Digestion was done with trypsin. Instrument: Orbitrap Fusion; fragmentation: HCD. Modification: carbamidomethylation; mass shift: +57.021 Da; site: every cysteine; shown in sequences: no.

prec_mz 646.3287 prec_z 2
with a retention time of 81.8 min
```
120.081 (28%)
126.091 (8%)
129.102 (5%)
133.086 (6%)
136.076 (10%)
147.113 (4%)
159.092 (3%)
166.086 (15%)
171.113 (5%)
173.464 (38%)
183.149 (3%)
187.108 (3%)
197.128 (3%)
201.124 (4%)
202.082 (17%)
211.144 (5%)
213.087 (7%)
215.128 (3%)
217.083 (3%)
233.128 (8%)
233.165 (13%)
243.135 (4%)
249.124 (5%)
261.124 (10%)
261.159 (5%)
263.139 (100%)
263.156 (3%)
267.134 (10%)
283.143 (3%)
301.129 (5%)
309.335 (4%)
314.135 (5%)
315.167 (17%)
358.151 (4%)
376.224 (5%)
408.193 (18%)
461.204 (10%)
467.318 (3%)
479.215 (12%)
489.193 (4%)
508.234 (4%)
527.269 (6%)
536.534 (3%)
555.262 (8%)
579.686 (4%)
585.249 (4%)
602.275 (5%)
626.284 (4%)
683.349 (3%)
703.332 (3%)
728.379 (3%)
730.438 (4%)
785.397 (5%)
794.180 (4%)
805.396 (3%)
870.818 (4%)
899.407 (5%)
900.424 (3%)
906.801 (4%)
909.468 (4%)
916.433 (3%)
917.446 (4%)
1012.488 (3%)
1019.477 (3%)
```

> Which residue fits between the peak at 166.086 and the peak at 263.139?
Gap 97.053: proline (P), residue mass 97.053.

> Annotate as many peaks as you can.
166.086  y1+
263.139  y2+
376.224  y3+
202.082  b2+
315.167  b3+
728.379  b6+
785.397  b7+
916.433  b8+
899.407  b8-NH3+
1012.488  b9-NH3+
358.151  int. NWG
489.193  int. NWGM
120.081  immonium F
159.092  immonium W

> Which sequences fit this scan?
SNLINWGMLPF
Certainty: 99%

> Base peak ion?
Assignment for m/z 263.139: y2+, i.e. the last 2 residues (PF), charge 1+.

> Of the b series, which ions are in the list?
b2, b3, b6, b7 and b8.